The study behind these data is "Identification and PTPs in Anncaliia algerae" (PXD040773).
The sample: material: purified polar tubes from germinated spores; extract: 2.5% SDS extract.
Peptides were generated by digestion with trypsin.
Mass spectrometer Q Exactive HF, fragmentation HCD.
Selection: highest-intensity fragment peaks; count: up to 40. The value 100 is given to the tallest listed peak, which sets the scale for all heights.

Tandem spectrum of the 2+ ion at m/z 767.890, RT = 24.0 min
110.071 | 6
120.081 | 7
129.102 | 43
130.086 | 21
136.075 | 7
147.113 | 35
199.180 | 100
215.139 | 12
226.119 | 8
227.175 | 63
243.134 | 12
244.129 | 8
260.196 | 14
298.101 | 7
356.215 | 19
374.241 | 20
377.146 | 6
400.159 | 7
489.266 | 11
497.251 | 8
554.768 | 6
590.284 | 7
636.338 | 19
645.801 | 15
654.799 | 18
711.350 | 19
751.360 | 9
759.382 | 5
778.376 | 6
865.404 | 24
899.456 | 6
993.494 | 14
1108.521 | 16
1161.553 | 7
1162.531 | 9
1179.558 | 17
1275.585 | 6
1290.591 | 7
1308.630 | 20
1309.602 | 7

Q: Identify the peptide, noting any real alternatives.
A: LLEADKNDFDNLK
Estimated confidence: 99%

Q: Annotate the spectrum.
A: 120.08 [imm F] | 129.10 [y1-H2O] | 130.09 [y1-NH3] | 147.11 [y1] | 199.18 [a2] | 215.14 [internal LE-CO] | 227.18 [b2] | 243.13 [internal LE] | 244.13 [internal DK] | 260.20 [y2] | 356.22 [b3] | 374.24 [y3] | 377.15 [internal NDF] | 489.27 [y4] | 497.25 [y8++] | 554.77 [y9++] | 590.28 [y10++] | 636.34 [y5] | 645.80 [y11-H2O++] | 654.80 [y11++] | 711.35 [y12++] | 751.36 [y6] | 759.38 [p-NH3++] | 865.40 [y7] | 899.46 [b8] | 993.49 [y8] | 1108.52 [y9] | 1161.55 [b10] | 1162.53 [y10-NH3] | 1179.56 [y10] | 1275.59 [b11] | 1290.59 [y11-H2O] | 1308.63 [y11]